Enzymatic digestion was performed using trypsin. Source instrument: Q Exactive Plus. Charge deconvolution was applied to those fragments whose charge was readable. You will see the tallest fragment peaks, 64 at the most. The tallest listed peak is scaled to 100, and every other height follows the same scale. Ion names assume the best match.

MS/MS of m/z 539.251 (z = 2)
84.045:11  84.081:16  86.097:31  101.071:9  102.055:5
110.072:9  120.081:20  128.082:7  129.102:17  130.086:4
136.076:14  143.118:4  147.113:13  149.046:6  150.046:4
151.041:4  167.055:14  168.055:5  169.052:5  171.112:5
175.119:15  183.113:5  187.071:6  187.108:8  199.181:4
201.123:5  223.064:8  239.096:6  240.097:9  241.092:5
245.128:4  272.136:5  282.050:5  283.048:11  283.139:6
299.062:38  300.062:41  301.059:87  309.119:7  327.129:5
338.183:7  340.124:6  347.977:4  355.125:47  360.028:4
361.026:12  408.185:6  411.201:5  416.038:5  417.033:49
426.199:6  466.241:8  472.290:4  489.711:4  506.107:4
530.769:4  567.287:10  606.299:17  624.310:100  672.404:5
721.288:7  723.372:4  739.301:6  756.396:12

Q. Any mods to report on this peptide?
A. Yes, list cyclisation to pyroglutamate on the N-terminus.

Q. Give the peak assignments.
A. 175.119 (y1) | 338.183 (y2) | 466.241 (y3) | 567.287 (y4) | 624.310 (y5) | 723.372 (y6) | 240.097 (b3) | 355.125 (b4) | 606.299 (y5-18) | 84.045 (a1) | 327.129 (a4) | 101.071 (Q immonium) | 136.076 (Y immonium)

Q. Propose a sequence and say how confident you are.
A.
- [-17.0265]-QGADVGTQYR [very strong, 99%]

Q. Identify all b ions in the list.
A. b3 and b4.

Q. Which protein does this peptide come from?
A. Peptide methionine sulfoxide reductase MsrA (msrA, A5FNB2), residues 109 to 118.

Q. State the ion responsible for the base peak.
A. Peak at m/z 624.310, assigned y5: the last 5 residues (GTQYR), charge 1+.